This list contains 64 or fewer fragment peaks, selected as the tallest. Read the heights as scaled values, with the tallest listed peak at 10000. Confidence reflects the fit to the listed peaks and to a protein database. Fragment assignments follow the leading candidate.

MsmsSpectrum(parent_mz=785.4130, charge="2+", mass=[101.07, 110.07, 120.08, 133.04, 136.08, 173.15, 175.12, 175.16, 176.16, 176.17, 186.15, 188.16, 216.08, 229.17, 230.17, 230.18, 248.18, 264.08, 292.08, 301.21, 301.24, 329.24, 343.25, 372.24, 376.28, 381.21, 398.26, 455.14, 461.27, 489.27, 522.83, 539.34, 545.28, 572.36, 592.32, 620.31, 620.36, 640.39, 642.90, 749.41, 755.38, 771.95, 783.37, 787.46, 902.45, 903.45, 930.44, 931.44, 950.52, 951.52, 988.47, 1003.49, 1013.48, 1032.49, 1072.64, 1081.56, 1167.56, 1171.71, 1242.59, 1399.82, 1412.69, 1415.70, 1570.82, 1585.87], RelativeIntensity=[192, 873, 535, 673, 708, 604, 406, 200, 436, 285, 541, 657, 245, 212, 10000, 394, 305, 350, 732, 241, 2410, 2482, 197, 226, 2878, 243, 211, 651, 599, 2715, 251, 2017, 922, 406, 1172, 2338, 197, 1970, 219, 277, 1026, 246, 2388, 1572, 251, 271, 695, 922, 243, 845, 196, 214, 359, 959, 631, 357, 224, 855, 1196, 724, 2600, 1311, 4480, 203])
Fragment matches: 376.28 y1 +K(+229.16), 539.34 y2 +Y, 640.39 y3 +T, 787.46 y4 +F, 950.52 y5 +Y, 1081.56 y6 +M, 329.24 b1 +(+229.16)-V, 489.27 b2 +C(+57.02), 620.31 b3 +M, 783.37 b4 +Y, 930.44 b5 +F, 1013.48 b6-H2O, 301.24 a1, 461.27 a2, 592.32 a3, 755.38 a4, 902.45 a5, 455.14 int(C(+57.02)MY), 120.08 immonium F, 133.04 immonium C(cam), 136.08 immonium Y, 230.17 whole tag, 903.45 a5 13C
First choice: (+229.16)-VC(+57.02)MYFTYK(+229.16)
Estimated probability: 0.99
Modifications: a TMT 6/10/11-plex tag on the N-terminus, carbamidomethylation on C2 and a TMT 6/10/11-plex tag on K8
Chemical formula: C68[13C]8H114N12[15N]2O17S2
Precursor error: -1.4 ppm
Intensity explained: 60%
Bonds covered: 7 of 7
Stretches of unproven order: none

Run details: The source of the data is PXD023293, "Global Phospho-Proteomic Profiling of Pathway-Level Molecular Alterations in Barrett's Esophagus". The sample was taken from Homo sapiens. The sample: material: esophageal biopsy; multiplexed: Barrett's esophagus, paired adjacent normal and non-Barrett's control biopsies. Enzyme used for proteolysis: trypsin. Source instrument: Q Exactive HF-X. Peaks come from MaxQuant's processed lists, in which most multiply charged fragments are given as 1+.